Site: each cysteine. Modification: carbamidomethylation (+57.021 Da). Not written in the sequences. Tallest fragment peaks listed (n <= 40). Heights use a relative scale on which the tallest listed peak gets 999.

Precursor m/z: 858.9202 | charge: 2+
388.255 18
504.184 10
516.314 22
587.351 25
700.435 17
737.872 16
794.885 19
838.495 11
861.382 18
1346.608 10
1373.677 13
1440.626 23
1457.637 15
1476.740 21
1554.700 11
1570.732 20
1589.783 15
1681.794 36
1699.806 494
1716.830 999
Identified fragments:
- p+, 1716.83
- y_5+, 587.35
- b_13-NH3+, 1440.63
- y_4+, 516.31
- b_14+, 1570.73
- y_14++, 794.89
- y_3+, 388.26
- y_6+, 700.44
- y_13++, 737.87
- b_13+, 1457.64
- y_12+, 1373.68
- b_4+, 504.18
Interpretation: QNTCSSTTHLAQQLK 90%
Explained intensity: 66%
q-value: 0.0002
Organism: Mus musculus
Observed mass: 1715.826 Da
Order not shown by the fragments: S5-H9

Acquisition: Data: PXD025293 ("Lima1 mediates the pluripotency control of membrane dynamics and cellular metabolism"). The sample is from Mus musculus. Conditions of this sample: treatment: proximity-dependent biotinylation of Lima1 interactors; extract: anti-biotin antibody enrichment of biotinylated peptides. For digestion, trypsin was used. Tandem mass spectra were obtained on timsTOF Pro. Fragment m/z values are singly charged equivalents where a charge could be assigned, and as recorded otherwise.